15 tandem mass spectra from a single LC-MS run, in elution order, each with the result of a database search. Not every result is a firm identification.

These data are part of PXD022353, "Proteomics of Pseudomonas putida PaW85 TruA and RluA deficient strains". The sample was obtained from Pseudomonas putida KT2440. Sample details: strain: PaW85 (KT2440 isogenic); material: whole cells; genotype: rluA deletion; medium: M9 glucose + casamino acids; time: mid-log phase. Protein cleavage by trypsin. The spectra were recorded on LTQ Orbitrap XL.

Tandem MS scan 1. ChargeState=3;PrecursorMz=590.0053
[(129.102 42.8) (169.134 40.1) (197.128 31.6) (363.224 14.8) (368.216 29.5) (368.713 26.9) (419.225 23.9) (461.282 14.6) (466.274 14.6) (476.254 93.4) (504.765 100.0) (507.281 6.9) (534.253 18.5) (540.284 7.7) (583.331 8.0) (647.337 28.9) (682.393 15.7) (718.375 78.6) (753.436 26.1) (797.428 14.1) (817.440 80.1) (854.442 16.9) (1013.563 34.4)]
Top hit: GRVKPNTPVVAIDTNGK with an M+2 precursor
Probability: 0.90
Elemental formula: C76H132N24O24
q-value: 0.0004
Ion assignments: y4+ = 419.225 | y5+ = 534.253 | y6+ = 647.337 | y7+ = 718.375 | y8+ = 817.440 | y10+ = 1013.563 | y10++ = 507.281 | b7+ = 753.436 | y1-H2O+ = 129.102 | b7-H2O++ = 368.216 | b7-NH3++ = 368.713 | b9-H2O++ = 466.274 | precursor-H2O+++ = 583.331 | int(PV-CO) = 169.134 | int(PV) = 197.128

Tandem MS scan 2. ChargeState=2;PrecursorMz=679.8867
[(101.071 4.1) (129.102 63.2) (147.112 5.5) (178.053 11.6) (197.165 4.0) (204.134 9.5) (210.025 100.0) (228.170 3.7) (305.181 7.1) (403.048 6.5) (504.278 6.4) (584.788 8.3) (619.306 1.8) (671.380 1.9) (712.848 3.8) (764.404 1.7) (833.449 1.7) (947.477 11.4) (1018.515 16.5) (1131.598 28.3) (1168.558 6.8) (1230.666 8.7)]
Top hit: KVLANTLDQATGK
Probability: 0.99
Elemental formula: C58H103N17O20
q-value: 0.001
Ion assignments: y1+ = 147.112 | y2+ = 204.134 | y3+ = 305.181 | y5+ = 504.278 | y6+ = 619.306 | y9+ = 947.477 | y10+ = 1018.515 | y11+ = 1131.598 | y12+ = 1230.666 | b2+ = 228.170 | y1-H2O+ = 129.102 | Q immonium = 101.071

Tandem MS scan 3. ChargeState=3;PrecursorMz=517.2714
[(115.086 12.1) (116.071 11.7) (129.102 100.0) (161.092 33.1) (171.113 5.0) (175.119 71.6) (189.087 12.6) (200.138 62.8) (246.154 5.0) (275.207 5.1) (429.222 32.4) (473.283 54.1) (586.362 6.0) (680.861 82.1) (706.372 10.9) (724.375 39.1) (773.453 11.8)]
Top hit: TSTERAESTLNIAR with an M+1 precursor
Probability: 0.90
Elemental formula: C62H109N21O25
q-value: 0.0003
Ion assignments: y1+ = 175.119 | y2+ = 246.154 | y4+ = 473.283 | y5+ = 586.362 | y12++ = 680.861 | y13++ = 724.375 | b2+ = 189.087 | a2+ = 161.092

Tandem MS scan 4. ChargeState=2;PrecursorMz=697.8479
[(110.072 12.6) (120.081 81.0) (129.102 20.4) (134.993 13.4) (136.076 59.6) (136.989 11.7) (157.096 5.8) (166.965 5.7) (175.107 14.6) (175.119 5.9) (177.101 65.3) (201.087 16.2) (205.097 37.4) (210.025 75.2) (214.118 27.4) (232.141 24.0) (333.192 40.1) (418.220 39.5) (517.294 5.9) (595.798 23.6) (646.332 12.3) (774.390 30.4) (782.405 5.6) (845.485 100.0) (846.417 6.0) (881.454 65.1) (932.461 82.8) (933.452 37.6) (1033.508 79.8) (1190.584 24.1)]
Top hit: VGGFTSAQEVWGR with an M+1 precursor
Probability: 0.99
Elemental formula: C62H92N18O19
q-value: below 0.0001
Ion assignments: y1+ = 175.119 | y2+ = 232.141 | y3+ = 418.220 | y4+ = 517.294 | y5+ = 646.332 | y6+ = 774.390 | y8+ = 932.461 | y9+ = 1033.508 | b2+ = 157.096 | b3+ = 214.118 | a2+ = 129.102 | int(GF-CO) = 177.101 | int(GF) = 205.097 | F immonium = 120.081

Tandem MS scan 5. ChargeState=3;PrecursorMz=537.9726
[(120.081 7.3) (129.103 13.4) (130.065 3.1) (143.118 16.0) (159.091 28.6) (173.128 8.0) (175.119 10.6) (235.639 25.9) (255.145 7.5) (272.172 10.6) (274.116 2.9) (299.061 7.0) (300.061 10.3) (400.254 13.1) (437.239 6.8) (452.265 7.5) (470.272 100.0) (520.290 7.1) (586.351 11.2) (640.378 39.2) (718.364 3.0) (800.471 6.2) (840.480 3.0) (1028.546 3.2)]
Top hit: TKQVWQSLGIPTPR with an M+1 precursor
Probability: 0.90
Elemental formula: C73H119N21O20
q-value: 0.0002
Ion assignments: y1+ = 175.119 | y2+ = 272.172 | y4+ = 470.272 | y4++ = 235.639 | y6+ = 640.378 | b9+ = 1028.546 | y2-NH3+ = 255.145 | y4-H2O+ = 452.265 | W immonium = 159.091

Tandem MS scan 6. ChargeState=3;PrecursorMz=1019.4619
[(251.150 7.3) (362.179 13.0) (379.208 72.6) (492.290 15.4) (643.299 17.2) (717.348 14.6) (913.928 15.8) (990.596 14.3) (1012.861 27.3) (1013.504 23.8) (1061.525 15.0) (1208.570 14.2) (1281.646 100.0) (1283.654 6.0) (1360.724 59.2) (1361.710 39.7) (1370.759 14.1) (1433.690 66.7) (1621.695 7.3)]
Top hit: NFHIMPYSEMNQEPQTFEYTVYASK with an M+2 precursor
Probability: 0.60
Lower-ranked matches: none of these (0.40)
Ion assignments: y10+ = 1208.570 | y12+ = 1433.690 | y12++ = 717.348 | b5+ = 643.299

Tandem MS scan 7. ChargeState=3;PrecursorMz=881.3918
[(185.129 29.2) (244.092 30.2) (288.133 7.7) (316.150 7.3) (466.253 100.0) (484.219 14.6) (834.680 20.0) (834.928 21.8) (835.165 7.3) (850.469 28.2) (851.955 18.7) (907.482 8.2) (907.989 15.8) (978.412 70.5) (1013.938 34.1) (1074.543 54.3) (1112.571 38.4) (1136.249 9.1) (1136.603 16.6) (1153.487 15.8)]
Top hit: DVTWLAPDGSEMSVEQWEDPHGR with an M+1 precursor
Probability: 0.60
Lower-ranked matches: none of these (0.40)
Ion assignments: y4+ = 466.253 | y17++ = 978.412 | y18++ = 1013.938 | b3+ = 316.150 | b4-H2O+ = 484.219 | int(LA) = 185.129 | int(TW) = 288.133

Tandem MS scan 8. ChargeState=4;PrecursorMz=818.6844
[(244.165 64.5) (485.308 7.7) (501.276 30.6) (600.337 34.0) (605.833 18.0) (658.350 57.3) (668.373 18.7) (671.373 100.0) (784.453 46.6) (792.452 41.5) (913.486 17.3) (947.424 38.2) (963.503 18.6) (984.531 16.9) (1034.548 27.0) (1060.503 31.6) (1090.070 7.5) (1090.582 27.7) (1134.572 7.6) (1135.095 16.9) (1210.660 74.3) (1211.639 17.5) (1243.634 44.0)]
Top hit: KNKVDIYETPFDNLHVVTATAELADLQPK with an M+2 precursor
Probability: 0.90
Elemental formula: C147H233N37O47
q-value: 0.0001
Ion assignments: y2+ = 244.165 | y4+ = 485.308 | y5+ = 600.337 | y6+ = 671.373 | y7+ = 784.453 | y8+ = 913.486 | y9+ = 984.531 | y20++ = 1090.070 | b22++ = 1243.634 | b20-H2O++ = 1134.572

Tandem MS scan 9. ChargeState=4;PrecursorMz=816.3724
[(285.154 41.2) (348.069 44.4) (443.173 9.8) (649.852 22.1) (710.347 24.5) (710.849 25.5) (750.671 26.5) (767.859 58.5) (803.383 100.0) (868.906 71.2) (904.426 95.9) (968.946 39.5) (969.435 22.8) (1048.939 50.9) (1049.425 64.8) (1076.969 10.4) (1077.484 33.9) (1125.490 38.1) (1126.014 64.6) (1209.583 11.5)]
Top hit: AVNVQQQDEPSEEAMADMFADLYHNPRR with an M+1 precursor
Probability: 0.85
Lower-ranked matches: none of these (0.15)
Elemental formula: C137H209N41O48S2
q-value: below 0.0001
Ion assignments: y11++ = 710.347 | y12++ = 767.859 | y13++ = 803.383 | y14++ = 868.906 | y15++ = 904.426 | y16++ = 968.946 | y18++ = 1076.969 | y19++ = 1125.490 | y19+++ = 750.671 | b3+ = 285.154 | int(EPSE) = 443.173 | y11++ M+1 = 710.849

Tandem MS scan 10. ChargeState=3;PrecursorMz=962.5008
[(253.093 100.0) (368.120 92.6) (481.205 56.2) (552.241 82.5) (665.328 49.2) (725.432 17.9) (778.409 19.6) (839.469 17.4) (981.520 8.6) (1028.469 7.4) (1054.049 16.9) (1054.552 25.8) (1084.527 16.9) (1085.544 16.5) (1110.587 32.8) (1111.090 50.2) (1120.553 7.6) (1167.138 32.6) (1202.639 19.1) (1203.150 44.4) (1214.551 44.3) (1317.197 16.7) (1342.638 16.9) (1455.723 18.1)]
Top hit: DHDLALLEVNPLVIKADGDLHC[Carbamidomethyl]LDAK with an M+1 precursor
Probability: 0.90
Elemental formula: C126H206N34O41S
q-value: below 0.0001
Ion assignments: y9+ = 1028.469 | y11+ = 1214.551 | y12+ = 1342.638 | y13+ = 1455.723 | y19++ = 1054.049 | y20++ = 1110.587 | y21++ = 1167.138 | y22++ = 1202.639 | b2+ = 253.093 | b3+ = 368.120 | b4+ = 481.205 | b5+ = 552.241 | b6+ = 665.328 | b7+ = 778.409 | b10+ = 1120.553 | y19++ M+1 = 1054.552 | y20++ M+1 = 1111.090 | y22++ M+1 = 1203.150

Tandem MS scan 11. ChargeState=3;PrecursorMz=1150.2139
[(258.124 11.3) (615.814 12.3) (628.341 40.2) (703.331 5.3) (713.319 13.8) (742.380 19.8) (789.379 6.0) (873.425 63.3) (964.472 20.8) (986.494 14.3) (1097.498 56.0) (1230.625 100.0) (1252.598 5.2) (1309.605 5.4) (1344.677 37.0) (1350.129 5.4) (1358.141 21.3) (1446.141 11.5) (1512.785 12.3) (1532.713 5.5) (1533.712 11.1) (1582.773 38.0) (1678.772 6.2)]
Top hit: AWTGTDVPDFKVDSPPEAGMNPFIMNPEGVAR with an M+3 precursor
Probability: 0.90
Elemental formula: C153H229N39O48S2
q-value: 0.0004
Ion assignments: y6+ = 628.341 | y7+ = 742.380 | y8+ = 873.425 | y9+ = 986.494 | y11+ = 1230.625 | y11++ = 615.814 | y12+ = 1344.677 | y14+ = 1532.713 | y24++ = 1309.605 | y25++ = 1358.141 | b2+ = 258.124 | y31-H2O++ = 1678.772 | b7-H2O+ = 713.319 | y14+ M+1 = 1533.712

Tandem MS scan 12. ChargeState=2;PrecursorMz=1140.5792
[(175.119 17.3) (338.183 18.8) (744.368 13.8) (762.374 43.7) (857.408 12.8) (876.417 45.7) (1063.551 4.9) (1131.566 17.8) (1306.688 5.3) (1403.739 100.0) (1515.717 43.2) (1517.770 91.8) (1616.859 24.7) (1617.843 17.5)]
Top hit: YAGQDKVNPGSVILSAEMMLR with an M+1 precursor
Probability: 0.85
Lower-ranked matches: none of these (0.15)
Elemental formula: C98H163N27O31S2
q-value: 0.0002
Ion assignments: y1+ = 175.119 | y9+ = 1063.551 | y12+ = 1306.688 | y13+ = 1403.739 | y14+ = 1517.770 | y15+ = 1616.859 | b7+ = 762.374 | b8+ = 876.417 | b7-H2O+ = 744.368 | precursor-NH3++ = 1131.566

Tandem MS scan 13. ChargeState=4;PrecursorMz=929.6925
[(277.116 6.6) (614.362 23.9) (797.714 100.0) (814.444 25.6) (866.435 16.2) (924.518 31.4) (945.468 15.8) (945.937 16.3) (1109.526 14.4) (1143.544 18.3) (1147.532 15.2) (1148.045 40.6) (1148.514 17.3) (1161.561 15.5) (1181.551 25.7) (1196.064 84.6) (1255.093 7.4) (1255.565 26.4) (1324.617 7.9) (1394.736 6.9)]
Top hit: KEMVNVLMESYPPFSFLNDHNQLDGYDVDVAK with an M+1 precursor
Probability: 0.60
Lower-ranked matches: none of these (0.40)
Ion assignments: y8+ = 866.435 | y20++ = 1147.532 | y21++ = 1196.064 | y21+++ = 797.714 | y29+++ = 1109.526 | b7+ = 814.444 | b10+ = 1161.561 | b11+ = 1324.617 | b10-H2O+ = 1143.544 | b20-NH3++ = 1181.551

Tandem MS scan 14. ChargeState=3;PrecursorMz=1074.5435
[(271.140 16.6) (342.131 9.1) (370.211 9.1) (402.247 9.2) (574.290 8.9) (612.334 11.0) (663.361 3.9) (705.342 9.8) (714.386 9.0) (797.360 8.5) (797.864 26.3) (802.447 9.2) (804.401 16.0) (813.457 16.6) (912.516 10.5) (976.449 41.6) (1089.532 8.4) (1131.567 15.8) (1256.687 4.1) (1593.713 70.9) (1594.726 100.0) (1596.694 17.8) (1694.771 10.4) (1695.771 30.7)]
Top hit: GGGVVLEPIMKVEVVTPEDYMGDVMGDLNR with an M+2 precursor
Probability: 0.90
Elemental formula: C139H227N35O46S3
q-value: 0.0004
Ion assignments: y3+ = 402.247 | y5+ = 574.290 | y6+ = 705.342 | y7+ = 804.401 | y9+ = 976.449 | b4+ = 271.140 | b5+ = 370.211 | b7+ = 612.334 | int(PED) = 342.131

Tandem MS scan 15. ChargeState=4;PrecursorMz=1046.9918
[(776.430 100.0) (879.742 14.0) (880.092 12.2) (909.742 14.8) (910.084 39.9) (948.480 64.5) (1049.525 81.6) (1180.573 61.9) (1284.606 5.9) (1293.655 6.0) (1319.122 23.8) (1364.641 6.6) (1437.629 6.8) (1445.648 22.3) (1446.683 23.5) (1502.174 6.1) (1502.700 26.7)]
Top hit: Q[Deamidated]VEQSLHRFEEEIAERPEVMEC[Carbamidomethyl]YLMTGDPDYLLR with an M+1 precursor
Probability: 0.25
Lower-ranked matches: QVEQ[Deamidated]SLHRFEEEIAERPEVMEC[Carbamidomethyl]YLMTGDPDYLLR with an M+1 precursor (0.20); QVEQSLHRFEEEIAERPEVMEC[Carbamidomethyl]YLMTGDPDYLLR with an M+2 precursor (0.10); none of these (0.45)
Ion assignments for the leading candidate: y6+ = 776.430 | y8+ = 948.480 | y9+ = 1049.525 | y10+ = 1180.573 | y11+ = 1293.655 | b21++ = 1284.606 | b22+++ = 910.084 | b24++ = 1502.700 | b23-NH3++ = 1437.629